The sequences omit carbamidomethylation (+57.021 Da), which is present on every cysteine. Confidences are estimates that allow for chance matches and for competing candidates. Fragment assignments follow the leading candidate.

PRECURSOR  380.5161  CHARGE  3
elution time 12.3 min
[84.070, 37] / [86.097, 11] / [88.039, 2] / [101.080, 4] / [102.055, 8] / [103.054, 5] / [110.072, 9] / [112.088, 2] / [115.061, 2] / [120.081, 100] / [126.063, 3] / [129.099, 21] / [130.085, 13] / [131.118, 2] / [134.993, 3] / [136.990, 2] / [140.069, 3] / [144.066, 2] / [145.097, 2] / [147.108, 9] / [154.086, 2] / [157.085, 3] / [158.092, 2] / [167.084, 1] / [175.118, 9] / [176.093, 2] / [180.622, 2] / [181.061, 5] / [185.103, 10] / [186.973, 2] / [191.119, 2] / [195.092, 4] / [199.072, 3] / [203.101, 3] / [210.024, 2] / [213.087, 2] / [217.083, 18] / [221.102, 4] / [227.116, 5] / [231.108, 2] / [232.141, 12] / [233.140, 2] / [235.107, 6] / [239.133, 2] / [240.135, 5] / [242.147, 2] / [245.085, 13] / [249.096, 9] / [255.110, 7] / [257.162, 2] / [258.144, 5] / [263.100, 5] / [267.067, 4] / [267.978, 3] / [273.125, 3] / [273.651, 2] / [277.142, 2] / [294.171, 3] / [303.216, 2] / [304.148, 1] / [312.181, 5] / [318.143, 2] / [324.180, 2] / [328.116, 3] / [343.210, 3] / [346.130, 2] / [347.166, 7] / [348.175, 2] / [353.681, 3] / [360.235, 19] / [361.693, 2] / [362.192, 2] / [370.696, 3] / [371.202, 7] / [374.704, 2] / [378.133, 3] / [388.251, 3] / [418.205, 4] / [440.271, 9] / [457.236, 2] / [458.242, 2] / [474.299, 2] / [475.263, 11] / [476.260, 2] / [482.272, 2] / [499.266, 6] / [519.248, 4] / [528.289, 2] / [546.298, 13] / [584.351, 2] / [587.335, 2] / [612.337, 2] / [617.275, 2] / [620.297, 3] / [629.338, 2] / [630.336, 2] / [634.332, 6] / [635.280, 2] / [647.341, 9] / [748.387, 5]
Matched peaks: {"Imm-D": 88.039, "Imm-E": 102.055, "Imm-R-NH3": 112.088, "Imm-F": 120.081, "y1-NH3+": 130.085, "y3++": 180.622, "a2+": 235.107, "b2+": 263.100, "y5++": 273.651, "y2+": 303.216, "y6++": 324.180, "y3-NH3+": 343.210, "y3+": 360.235, "y7++": 374.704, "y4-NH3+": 458.242, "y4+": 475.263, "y5-H2O+": 528.289, "y5+": 546.298, "y6-H2O+": 629.338, "y6+": 647.341, "y7+": 748.387}
Ranking:
1. FDETTADGRK [firm, 99%]
Modifications: none; Monoisotopic mass: 1138.5255 Da; Cleavages seen: 7 of 9; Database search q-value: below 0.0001; Observed mass: 1138.526 Da

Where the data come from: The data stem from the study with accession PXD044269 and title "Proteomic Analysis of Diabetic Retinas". Biological source: Mus musculus. Sample details: strain: C57BL/6J; material: retina; extract: global proteome (no glycan enrichment). Digestion protease: trypsin. Instrument | LTQ Orbitrap Velos.